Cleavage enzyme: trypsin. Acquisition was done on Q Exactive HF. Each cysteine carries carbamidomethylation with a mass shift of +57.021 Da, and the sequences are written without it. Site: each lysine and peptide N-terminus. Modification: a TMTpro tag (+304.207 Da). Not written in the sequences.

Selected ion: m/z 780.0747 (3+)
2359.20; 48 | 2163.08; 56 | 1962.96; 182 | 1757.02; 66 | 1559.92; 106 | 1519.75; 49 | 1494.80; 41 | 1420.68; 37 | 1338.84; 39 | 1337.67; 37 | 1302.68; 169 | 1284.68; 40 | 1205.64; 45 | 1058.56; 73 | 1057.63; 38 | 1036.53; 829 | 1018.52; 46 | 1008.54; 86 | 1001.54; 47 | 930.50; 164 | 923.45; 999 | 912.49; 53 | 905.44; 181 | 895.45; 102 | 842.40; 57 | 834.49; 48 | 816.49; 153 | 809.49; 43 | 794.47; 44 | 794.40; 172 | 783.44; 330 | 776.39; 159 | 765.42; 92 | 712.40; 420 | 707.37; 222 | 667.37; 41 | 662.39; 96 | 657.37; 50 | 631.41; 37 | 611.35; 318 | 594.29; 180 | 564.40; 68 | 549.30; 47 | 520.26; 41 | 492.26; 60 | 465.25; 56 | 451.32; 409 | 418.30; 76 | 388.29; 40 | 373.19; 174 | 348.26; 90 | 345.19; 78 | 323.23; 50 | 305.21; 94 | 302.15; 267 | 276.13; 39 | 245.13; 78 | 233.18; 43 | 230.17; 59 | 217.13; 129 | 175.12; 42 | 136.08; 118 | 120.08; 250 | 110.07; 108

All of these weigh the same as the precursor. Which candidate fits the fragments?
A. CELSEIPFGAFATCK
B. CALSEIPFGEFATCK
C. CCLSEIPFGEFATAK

Candidate A, CELSEIPFGAFATCK. The counts of b and y ions that match are 16 for A, 6 for B and 2 for C.

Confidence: firm
Identified fragments: F immonium 120.08; internal PF-CO 217.13; internal PF 245.13; internal FGA 276.13; internal PFG 302.15; intact tag 305.21; internal PFGA 373.19; y1 451.32; b1 465.25; internal PFGAF 520.26; b2 594.29; y2 611.35; b3 707.37; y3 712.40; y4-H2O 765.42; b4-H2O 776.39; y4 783.44; b4 794.40; a5 895.45; b5-H2O 905.44; y5-H2O 912.49; b5 923.45; y5 930.50; y6 1001.54; a6 1008.54; b6-H2O 1018.52; b6 1036.53; y7 1058.56; y8 1205.64; y9-H2O 1284.68; y9 1302.68; b9 1337.67